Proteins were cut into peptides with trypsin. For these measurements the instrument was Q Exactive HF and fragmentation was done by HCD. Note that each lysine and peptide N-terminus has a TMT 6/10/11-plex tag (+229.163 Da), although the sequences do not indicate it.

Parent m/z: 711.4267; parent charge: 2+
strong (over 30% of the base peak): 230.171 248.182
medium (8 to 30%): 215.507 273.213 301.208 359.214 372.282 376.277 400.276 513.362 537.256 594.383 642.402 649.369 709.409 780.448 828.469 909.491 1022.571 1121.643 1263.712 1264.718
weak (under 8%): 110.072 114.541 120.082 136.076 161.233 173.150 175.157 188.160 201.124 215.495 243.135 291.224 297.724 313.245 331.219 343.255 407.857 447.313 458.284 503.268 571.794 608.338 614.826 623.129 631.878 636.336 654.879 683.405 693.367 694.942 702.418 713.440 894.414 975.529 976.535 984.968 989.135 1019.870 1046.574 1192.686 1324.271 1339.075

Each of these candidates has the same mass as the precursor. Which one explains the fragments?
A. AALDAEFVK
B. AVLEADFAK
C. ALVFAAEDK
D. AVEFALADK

Candidate B.

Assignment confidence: 0.99
Assigned peaks:
y1: 376.277
y2: 447.313
y3: 594.383
y4: 709.409
y5: 780.448
y6: 909.491
y7: 1022.571
y8: 1121.643
b1: 301.208
b2: 400.276
b3: 513.362
b4: 642.402
b5: 713.440
b6: 828.469
b7: 975.529
b8: 1046.574
a1: 273.213
a2: 372.282
precursor-H2O²⁺: 702.418
int(LE): 243.135
F immonium: 120.082
intact tag: 230.171
b7+i: 976.535